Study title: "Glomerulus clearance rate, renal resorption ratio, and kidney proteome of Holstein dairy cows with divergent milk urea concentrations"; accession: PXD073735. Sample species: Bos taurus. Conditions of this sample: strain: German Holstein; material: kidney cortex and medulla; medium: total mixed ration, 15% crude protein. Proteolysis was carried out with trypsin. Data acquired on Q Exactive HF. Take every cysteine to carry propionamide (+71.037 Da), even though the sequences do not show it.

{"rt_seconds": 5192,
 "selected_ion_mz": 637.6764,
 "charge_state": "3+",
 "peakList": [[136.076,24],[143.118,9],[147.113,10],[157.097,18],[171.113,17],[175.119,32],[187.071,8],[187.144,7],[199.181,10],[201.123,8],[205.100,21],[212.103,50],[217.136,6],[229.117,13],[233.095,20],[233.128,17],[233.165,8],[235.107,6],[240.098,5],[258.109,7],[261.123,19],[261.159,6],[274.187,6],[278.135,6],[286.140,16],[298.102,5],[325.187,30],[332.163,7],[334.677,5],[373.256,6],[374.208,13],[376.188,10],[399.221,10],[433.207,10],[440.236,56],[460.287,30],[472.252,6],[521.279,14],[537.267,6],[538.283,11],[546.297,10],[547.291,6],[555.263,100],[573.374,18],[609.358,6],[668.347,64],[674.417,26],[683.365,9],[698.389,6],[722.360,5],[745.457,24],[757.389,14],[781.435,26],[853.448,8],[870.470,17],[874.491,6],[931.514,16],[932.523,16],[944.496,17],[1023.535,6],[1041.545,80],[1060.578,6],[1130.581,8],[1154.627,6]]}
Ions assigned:
  175.119 y1
  440.236 y4
  555.263 y5
  278.135 y5^2+
  668.347 y6
  334.677 y6^2+
  781.435 y7
  944.496 y8
  1041.545 y9
  521.279 y9^2+
  1154.627 y10
  683.365 y12^2+
  171.113 b2
  399.221 b4
  546.297 b5
  757.389 b7
  870.470 b8
  1130.581 b10
  1023.535 y9-H2O
  853.448 b8-NH3
  143.118 a2
  201.123 internal LD-CO
  212.103 internal PN
  229.117 internal LD
  233.128 internal PY-CO
  261.123 internal PY
  286.140 internal GLD
  325.187 internal PNL
  374.208 internal LPY
  376.188 internal LDF
  433.207 internal GLDF
  472.252 internal FPNL
  698.389 internal PNLPYL
  136.076 Imm-Y
Putative peptide: LGLDFPNLPYLIDGAHR
Probability: 99%
Lower-ranked matches: none
Mods: none; Bonds covered: 11 of 16; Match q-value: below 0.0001; Precursor neutral mass: 1910.007 Da; Order not shown by the fragments: L1-G2, L3-D4, P6-N7, G14-H16
Looks chimeric with: TMVEFLEQGEATLSVVR, charge 3, m/z 636.99; its peaks: b2 233.095, y2 274.187, b3 332.163, y3 373.256, y4 460.287, y5 573.374, y6 674.417, y7 745.457, y9 931.514